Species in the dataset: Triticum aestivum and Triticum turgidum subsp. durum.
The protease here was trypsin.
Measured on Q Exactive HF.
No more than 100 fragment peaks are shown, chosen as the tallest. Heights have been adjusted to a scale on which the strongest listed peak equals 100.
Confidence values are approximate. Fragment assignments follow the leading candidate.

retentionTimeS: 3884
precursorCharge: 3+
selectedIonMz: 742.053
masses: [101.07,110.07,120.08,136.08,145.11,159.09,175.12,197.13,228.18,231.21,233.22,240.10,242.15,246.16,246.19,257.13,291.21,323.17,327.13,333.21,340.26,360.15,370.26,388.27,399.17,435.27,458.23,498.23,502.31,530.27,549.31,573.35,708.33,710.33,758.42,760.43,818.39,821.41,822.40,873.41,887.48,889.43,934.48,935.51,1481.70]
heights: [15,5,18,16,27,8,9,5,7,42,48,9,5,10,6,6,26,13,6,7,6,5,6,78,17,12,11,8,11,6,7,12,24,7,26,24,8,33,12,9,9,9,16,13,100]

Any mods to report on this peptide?
Yes. Modification(s): an iTRAQ 4-plex tag on the N-terminus, deamidation on N3 and an iTRAQ 4-plex tag on K17.

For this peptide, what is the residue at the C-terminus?
K, lysine.

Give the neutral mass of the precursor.
In daltons, 2223.137, from (m/z − 1.00728) × 3.

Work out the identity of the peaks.
- 291.21: y1 +K(+144.10)
- 388.27: y2 +P
- 502.31: y3 +N
- 573.35: y4 +A
- 758.42: y6 +NA
- 887.48: y7 +E
- 246.16: b1 +(+144.10)-T
- 458.23: b3 +PN(+0.98)
- 708.33: b5 +SY
- 821.41: b6 +I
- 934.48: b7 +L
- 370.26: y2-H2O
- 257.13: int(NAA)
- 101.07: imm. Q
- 120.08: imm. F
- 136.08: imm. Y
- 145.11: intact tag

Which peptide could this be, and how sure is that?
(+144.10)-TPN(+0.98)SYILQQFENAANPK(+144.10) [probable, 95%]

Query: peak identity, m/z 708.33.
What appears at m/z 708.33 is b5, namely the first 5 residues (TPNSY), charge 1+.

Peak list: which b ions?
b1, b3, b5, b6 and b7.